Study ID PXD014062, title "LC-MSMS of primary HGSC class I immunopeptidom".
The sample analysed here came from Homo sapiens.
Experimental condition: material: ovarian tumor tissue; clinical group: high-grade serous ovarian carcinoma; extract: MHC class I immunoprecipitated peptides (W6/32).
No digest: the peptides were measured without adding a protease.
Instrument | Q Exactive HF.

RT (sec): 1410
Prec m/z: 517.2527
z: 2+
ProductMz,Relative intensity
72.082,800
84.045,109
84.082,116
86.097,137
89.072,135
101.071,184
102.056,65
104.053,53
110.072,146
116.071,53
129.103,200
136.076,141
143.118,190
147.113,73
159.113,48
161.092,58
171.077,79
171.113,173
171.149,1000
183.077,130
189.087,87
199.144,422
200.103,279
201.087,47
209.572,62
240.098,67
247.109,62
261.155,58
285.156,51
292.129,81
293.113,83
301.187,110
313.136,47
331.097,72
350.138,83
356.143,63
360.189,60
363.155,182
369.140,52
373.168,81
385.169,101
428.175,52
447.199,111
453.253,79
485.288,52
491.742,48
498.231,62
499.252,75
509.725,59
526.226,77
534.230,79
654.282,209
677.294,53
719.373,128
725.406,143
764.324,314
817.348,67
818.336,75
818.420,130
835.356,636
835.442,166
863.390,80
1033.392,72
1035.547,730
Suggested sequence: VVATESHQY (very high)
Modified residues: none; Elemental formula: C45H68N12O16; Calculated monoisotopic mass: 1032.4876 Da; Explained intensity: 49%; Backbone bonds with an ion: 4 of 8; Protein's organism: Homo sapiens; Precursor neutral mass: 1032.491 Da; Order not shown by the fragments: T4-E5, H7-Y9
Fragment ions:
72.082  V immonium
84.045  E-H2O immonium
101.071  Q immonium
102.056  E immonium
110.072  H immonium
136.076  Y immonium
143.118  int VA-CO
171.113  int VA
171.149  a(2)
199.144  b(2)
292.129  y(2)-H2O
293.113  y(2)-NH3
447.199  y(3)
534.230  y(4)
764.324  y(6)
817.348  y(7)-H2O
818.336  y(7)-NH3
835.356  y(7)